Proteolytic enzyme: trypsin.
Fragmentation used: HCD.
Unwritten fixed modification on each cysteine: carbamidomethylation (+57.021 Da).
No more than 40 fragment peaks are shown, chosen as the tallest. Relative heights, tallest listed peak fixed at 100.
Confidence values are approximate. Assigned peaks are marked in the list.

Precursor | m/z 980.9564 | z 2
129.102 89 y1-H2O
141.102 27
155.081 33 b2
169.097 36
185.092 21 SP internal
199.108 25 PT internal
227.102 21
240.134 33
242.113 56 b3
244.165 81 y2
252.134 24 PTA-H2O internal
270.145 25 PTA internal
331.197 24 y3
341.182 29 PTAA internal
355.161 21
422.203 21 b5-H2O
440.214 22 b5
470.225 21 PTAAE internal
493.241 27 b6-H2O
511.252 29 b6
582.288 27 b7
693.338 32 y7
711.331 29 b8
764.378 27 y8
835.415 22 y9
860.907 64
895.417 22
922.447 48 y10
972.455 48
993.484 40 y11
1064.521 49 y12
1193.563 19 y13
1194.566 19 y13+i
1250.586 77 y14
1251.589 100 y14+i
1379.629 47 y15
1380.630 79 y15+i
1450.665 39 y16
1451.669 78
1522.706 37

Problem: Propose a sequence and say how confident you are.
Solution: PGSPTAAEGEAASAASSTSSPK
Chance of being right: 99%